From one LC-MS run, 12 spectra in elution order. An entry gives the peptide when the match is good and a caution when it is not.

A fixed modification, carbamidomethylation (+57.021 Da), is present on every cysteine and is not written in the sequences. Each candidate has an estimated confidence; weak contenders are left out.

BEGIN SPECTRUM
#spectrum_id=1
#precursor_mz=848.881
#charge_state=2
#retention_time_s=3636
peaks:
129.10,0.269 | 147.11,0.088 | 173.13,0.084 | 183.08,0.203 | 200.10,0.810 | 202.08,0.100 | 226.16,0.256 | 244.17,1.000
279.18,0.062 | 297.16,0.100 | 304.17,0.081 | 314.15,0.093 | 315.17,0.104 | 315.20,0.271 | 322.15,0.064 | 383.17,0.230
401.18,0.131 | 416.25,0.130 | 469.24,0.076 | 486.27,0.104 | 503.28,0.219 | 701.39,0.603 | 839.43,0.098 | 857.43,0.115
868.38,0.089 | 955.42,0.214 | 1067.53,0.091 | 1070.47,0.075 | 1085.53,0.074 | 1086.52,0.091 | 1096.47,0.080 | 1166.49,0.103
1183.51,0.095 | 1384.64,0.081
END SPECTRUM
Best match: AQNSLNNSS[Phospho]PTSTAPK [strong]; alternatively AQNSLNNS[Phospho]SPTSTAPK [very weak]
Positional isomers that this scan does not fully resolve.
From protein: WW domain-binding protein 11 (CELE_H28G03.2, H2L0D2)
Residues: 509-524
What each peak is, taking the likeliest candidate:
y1-H2O: 129.10
y1: 147.11
b2-NH3: 183.08
b2: 200.10
int NS: 202.08
y2-H2O: 226.16
y2: 244.17
int NSL-H2O: 297.16
b3: 314.15
int NSL: 315.17
y3: 315.20
b4-H2O: 383.17
b4: 401.18
y4: 416.25
y5: 503.28
y7: 701.39
y9-H3PO4: 857.43
y9: 955.42
y11-H3PO4: 1085.53
y11-H3PO4 isotope: 1086.52
y11: 1183.51

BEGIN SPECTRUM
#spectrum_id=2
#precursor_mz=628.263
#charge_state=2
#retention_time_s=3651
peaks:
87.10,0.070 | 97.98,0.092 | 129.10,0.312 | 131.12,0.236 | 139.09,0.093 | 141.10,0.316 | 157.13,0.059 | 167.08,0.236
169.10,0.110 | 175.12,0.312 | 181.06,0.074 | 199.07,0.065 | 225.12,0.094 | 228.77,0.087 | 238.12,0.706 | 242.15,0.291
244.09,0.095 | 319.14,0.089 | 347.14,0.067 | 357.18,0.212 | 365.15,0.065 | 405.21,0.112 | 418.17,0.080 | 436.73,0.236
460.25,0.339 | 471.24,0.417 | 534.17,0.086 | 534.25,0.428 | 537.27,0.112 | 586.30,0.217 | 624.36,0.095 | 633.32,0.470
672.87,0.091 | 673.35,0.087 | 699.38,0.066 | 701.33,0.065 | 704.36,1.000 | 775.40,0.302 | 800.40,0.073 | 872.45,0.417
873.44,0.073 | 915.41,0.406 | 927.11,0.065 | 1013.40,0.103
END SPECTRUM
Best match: ESS[Phospho]PAAVETER [strong]
From protein: MADF domain-containing protein (lido-15, Q9TZ87)
Residues: 242-252
What each peak is:
int PA-CO: 141.10
int PA: 169.10
y1: 175.12
b2-H2O: 199.07
int AAV: 242.15
y3: 405.21
y8^2: 436.73
y9-H3PO4^2: 471.24
y4: 534.25
y5: 633.32
y6: 704.36
y7: 775.40
y8: 872.45

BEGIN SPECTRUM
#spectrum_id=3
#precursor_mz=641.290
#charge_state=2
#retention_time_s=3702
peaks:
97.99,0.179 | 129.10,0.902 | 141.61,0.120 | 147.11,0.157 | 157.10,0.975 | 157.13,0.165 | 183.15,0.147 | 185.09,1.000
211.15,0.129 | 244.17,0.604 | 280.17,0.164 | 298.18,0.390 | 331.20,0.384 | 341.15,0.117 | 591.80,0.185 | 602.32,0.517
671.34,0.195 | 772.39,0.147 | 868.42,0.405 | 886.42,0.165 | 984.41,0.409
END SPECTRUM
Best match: SPINTS[Phospho]PSSSPK [very strong]
From protein: Protein Phosphatase Four Regulatory subunit (ppfr-2, P91198)
Residues: 296-307
What each peak is:
y1-H2O: 129.10
y1: 147.11
a2: 157.10
int PI-CO: 183.15
b2: 185.09
int PI: 211.15
y2: 244.17
b3-H2O: 280.17
b3: 298.18
y3: 331.20
y6: 602.32
y7-H3PO4: 671.34
y8-H3PO4: 772.39
y9-H3PO4: 886.42
y9: 984.41

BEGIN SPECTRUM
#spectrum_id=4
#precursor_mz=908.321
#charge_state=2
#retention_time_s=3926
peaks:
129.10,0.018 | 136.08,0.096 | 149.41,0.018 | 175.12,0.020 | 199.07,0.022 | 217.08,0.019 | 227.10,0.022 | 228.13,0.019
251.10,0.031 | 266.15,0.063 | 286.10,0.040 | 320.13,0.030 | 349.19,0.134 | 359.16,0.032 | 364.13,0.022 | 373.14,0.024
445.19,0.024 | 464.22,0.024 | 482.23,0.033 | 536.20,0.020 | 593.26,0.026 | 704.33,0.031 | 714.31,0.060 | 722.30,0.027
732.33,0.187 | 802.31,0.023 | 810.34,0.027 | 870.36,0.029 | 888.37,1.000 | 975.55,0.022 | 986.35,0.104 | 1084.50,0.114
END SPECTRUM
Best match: YSSES[Phospho]PVPS[Phospho]EEDSSR [moderate]; alternatively YSS[Phospho]ESPVPS[Phospho]EEDSSR [very weak]
Positional isomers that this scan does not fully resolve.
From protein: AO13 ankyrin (unc-44, Q17343)
Residues: 4945-4959
What each peak is, taking the likeliest candidate:
Y immonium: 136.08
y1: 175.12
int SE-H2O: 199.07
int SE: 217.08
b2: 251.10
b3-H2O: 320.13
y3: 349.19
int S[Phospho]PV: 364.13
y4: 464.22
b5-H3PO4: 536.20
y5: 593.26
y6: 722.30
b7-H3PO4: 732.33
y8-H3PO4: 888.37
y8: 986.35
y10-H3PO4: 1084.50

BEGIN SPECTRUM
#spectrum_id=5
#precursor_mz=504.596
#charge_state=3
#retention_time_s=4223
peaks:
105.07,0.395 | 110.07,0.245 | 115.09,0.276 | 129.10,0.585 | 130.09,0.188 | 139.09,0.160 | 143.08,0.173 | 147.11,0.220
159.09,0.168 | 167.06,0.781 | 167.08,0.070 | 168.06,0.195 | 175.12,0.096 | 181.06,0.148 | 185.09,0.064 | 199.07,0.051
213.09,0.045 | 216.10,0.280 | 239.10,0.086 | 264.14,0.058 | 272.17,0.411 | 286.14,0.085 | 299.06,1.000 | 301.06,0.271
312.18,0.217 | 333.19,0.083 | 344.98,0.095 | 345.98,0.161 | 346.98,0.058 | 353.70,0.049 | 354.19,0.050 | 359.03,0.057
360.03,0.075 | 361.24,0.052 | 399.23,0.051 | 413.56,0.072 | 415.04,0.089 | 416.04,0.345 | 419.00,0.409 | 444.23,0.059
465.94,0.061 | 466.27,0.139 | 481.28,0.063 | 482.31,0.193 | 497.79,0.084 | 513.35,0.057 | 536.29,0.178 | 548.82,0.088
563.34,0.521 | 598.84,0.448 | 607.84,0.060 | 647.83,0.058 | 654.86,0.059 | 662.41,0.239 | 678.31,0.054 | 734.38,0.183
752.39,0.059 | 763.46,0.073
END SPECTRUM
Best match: AAKVDS[Phospho]PTVTTTLK [strong]
From protein: Kinesin light chain (klc-2, P46822)
Residues: 447-460
What each peak is:
a2: 115.09
y1-H2O: 129.10
y1-NH3: 130.09
b2: 143.08
y1: 147.11
y3: 361.24
y5: 563.34
y6: 662.41
b8-H3PO4: 752.39
y7: 763.46

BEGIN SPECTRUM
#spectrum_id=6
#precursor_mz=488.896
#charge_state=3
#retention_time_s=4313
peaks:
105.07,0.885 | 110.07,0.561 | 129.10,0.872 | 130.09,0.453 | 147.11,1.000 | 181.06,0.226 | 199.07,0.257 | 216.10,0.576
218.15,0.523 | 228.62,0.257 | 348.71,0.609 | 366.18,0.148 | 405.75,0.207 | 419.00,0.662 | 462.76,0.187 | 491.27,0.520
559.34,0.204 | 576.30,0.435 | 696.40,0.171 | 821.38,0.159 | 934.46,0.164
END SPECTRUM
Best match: SQS[Phospho]TGDIHEVIAK [strong]; alternatively SQST[Phospho]GDIHEVIAK [very weak]
Positional isomers that this scan does not fully resolve.
From protein: RICTOR_N domain-containing protein (rict-1, G5EFN2)
Residues: 1207-1219
What each peak is, taking the likeliest candidate:
H immonium: 110.07
y1-H2O: 129.10
y1-NH3: 130.09
y1: 147.11
b2-NH3: 199.07
b2: 216.10
y2: 218.15
y6^2: 348.71
int DIH: 366.18
y8^2: 462.76
y9^2: 491.27
y5: 559.34
y11-H3PO4^2: 576.30
y6: 696.40

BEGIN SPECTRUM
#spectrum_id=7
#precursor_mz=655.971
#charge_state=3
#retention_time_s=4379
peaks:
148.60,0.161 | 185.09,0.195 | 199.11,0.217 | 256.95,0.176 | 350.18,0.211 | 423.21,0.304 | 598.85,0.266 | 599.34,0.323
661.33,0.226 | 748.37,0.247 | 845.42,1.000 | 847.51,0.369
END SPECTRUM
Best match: STQQS[Phospho]PTLPTPSSSTNPR [very weak]; alternatively STQQSPT[Phospho]LPTPSSSTNPR [very weak]; alternatively S[Phospho]TQQSPTLPTPSSSTNPR [very weak]; alternatively STQQSPTLPT[Phospho]PSSSTNPR [very weak]
Positional isomers that this scan does not fully resolve.
What each peak is, taking the likeliest candidate:
int PS: 185.09
int PT: 199.11
y8^2: 423.21
y6: 661.33
y7: 748.37
y8: 845.42

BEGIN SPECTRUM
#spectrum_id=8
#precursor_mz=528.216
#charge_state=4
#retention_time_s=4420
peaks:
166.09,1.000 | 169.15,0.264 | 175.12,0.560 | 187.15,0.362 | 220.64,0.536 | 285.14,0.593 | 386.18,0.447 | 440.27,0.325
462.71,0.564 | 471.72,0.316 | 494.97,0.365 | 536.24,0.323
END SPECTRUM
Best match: FHTLES[Phospho]DEEEEEDHKR [strong]
From protein: GYF domain-containing protein (teg-1, Q9NAH3)
Residues: 55-70
What each peak is:
y1: 175.12
y3^2: 220.64
b2: 285.14
b3: 386.18
y3: 440.27
y7-H2O^2: 462.71
y7^2: 471.72
y8^2: 536.24

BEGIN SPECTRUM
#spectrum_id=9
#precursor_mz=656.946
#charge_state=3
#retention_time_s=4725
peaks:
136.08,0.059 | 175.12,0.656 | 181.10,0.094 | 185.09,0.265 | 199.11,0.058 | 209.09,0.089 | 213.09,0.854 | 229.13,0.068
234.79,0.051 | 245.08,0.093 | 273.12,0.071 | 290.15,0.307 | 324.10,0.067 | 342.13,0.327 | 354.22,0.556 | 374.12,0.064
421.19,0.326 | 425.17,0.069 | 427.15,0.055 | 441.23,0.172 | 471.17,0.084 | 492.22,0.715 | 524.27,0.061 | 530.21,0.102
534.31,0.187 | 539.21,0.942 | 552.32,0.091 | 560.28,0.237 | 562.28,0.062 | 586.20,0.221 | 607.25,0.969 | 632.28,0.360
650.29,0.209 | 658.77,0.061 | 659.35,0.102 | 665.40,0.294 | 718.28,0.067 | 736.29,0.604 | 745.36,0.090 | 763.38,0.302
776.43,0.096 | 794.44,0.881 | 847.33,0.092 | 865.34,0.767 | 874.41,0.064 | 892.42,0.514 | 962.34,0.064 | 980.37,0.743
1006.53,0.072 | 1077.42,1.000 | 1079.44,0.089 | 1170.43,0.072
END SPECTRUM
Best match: KAAT[Phospho]PTLEPDEEDAMDR [very strong]
From protein: Putative stoned B-like protein (unc-41, P90761)
Residues: 857-873
What each peak is:
y1: 175.12
int PT-H2O: 181.10
int PD-CO: 185.09
int PT: 199.11
int PD: 213.09
int DE: 245.08
y2-NH3: 273.12
y2: 290.15
int AAT[Phospho]: 324.10
int EPD: 342.13
b4-H3PO4: 354.22
int DEE: 374.12
y3: 421.19
int PTLE: 441.23
int EPDE: 471.17
y4: 492.22
y9-H2O^2: 530.21
y9^2: 539.21
b6-H3PO4: 552.32
int PDEED: 586.20
y5: 607.25
b6-H2O: 632.28
b6: 650.29
b7-H3PO4: 665.40
y6-H2O: 718.28
y6: 736.29
b7-H2O: 745.36
b7: 763.38
b8-H3PO4: 794.44
y7-H2O: 847.33
y7: 865.34
b8-H2O: 874.41
b8: 892.42
y8: 980.37
b10-H3PO4: 1006.53
y9: 1077.42

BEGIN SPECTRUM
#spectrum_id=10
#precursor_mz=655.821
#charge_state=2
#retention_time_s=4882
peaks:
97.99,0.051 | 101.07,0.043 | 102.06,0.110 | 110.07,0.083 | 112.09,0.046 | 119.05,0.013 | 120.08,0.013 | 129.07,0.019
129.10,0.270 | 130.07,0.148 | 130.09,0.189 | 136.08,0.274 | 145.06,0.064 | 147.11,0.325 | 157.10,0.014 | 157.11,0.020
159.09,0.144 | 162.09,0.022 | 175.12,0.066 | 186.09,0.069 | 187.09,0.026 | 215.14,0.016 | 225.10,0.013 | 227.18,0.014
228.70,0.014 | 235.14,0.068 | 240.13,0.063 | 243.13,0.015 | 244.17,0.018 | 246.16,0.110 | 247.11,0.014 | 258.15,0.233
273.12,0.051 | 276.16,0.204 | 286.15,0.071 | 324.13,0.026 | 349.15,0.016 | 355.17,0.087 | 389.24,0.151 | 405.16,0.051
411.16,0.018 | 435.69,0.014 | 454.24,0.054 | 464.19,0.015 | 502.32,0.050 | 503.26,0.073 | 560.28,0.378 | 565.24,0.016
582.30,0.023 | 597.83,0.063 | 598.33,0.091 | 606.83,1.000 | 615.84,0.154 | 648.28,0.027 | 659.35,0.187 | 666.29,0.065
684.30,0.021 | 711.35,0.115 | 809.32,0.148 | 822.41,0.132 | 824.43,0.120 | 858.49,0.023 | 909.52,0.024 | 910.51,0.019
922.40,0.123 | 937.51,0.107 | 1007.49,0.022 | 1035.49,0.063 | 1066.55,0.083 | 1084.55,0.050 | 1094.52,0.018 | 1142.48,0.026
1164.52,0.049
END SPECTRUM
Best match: RES[Phospho]VQEILEK [very strong]
From protein: Twitchin (unc-22, Q23551)
Residues: 956-965
What each peak is:
Q immonium: 101.07
E immonium: 102.06
R-NH3 immonium: 112.09
y1-H2O: 129.10
y1-NH3: 130.09
y1: 147.11
int EI-CO: 215.14
int IL: 227.18
int EI: 243.13
y2-H2O: 258.15
y2: 276.16
b2: 286.15
b3-H3PO4: 355.17
y3: 389.24
b6^2: 405.16
b4-H3PO4: 454.24
y4: 502.32
b5-H3PO4: 582.30
p-H3PO4^2: 606.83
b6-H3PO4: 711.35
b6: 809.32
b7-H3PO4: 824.43
y7: 858.49
b7: 922.40
b8-H3PO4: 937.51
y8-H2O: 1007.49
b8: 1035.49
b9-H3PO4: 1066.55

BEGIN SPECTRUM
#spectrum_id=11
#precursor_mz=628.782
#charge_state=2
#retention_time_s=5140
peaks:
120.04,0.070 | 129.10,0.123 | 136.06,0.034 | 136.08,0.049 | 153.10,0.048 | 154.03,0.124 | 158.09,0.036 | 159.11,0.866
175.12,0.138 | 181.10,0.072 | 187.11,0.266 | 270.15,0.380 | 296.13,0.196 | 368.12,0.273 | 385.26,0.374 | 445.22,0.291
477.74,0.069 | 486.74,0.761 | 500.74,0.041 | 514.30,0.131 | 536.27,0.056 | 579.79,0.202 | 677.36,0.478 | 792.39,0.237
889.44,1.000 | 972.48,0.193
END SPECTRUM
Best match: SVT[Phospho]PDYEPLR [very strong]
From protein: Calcineurin-interacting protein 2 (cnp-2, Q9U2D6)
Residues: 111-120
What each peak is:
Y immonium: 136.08
y1-NH3: 158.09
a2: 159.11
y1: 175.12
b2: 187.11
b3-H3PO4: 270.15
b3: 368.12
y3: 385.26
y7^2: 445.22
y8-H3PO4^2: 486.74
y4: 514.30
y9-H3PO4^2: 536.27
p-H3PO4^2: 579.79
y5: 677.36
y6: 792.39
y7: 889.44
y8-H3PO4: 972.48

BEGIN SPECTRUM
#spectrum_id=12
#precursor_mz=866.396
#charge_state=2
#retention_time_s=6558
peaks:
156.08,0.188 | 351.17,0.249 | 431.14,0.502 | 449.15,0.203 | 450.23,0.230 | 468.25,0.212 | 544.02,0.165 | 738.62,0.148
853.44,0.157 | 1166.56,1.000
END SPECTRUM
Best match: S[Phospho]PTTVPTDLLDQEVH [weak]
What each peak is:
y1: 156.08
b4-H2O: 449.15
b5-H3PO4: 468.25
y7: 853.44
y10: 1166.56

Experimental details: The sample material stems from Caenorhabditis elegans. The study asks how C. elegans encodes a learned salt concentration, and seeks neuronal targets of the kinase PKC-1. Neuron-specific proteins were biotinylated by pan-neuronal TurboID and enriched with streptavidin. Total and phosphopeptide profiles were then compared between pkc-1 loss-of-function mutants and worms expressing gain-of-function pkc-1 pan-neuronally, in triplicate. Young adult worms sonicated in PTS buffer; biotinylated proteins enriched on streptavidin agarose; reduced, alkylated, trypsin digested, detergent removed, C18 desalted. Conditions of this sample: material: whole animals, neuronal proteins labelled by TurboID; genotype: pan-neuronal pkc-1(A160E) gain of function; pan-neuronal TurboID; time: young adult; extract: streptavidin-enriched proteins, phosphopeptides. The protease here was trypsin. Setup: Q Exactive HF, HCD.